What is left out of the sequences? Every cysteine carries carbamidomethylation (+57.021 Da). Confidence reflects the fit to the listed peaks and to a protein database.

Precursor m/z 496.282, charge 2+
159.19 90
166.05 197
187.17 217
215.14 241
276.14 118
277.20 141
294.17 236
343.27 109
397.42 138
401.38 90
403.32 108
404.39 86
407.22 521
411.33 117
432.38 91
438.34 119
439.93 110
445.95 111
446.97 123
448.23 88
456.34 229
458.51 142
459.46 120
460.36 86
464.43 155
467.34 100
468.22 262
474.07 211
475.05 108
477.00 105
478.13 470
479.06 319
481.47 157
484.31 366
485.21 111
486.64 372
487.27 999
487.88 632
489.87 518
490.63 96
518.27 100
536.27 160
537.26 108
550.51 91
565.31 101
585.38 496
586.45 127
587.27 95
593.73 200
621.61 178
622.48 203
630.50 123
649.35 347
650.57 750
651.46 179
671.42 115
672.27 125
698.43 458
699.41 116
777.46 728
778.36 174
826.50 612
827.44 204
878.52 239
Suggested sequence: ITKLELQM[+15.9949] (confidence 0.99)
PTMs: oxidation on M8 | Elemental formula: C43H78N10O14S | Calculated monoisotopic mass: 990.5420 Da | Explained intensity: 47% | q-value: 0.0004 | Observed mass: 990.549 Da | Peptide ends: one end was not made by the enzyme
Annotation:
166.05	y1
187.17	a2
215.14	b2
276.14	y2-H2O
294.17	y2
343.27	b3
407.22	y3
438.34	b4-H2O
439.93	y7 2+
456.34	b4
487.27	p-H2O 2+
518.27	y4-H2O
536.27	y4
585.38	b5
586.45	b5 isotope
649.35	y5
698.43	b6
699.41	b6 isotope
777.46	y6
778.36	y6 isotope
826.50	b7
827.44	b7 isotope
878.52	y7

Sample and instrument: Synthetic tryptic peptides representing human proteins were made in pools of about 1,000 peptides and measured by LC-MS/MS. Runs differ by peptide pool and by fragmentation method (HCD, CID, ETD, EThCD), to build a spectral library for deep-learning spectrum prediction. Experimental condition: run type: standard; material: synthetic tryptic peptide pool. Acquisition details: instrument Orbitrap Fusion ETD, fragmentation CID. Fragment m/z values are accurate only to about 0.5. No biological sample was used; the peptides were synthesised.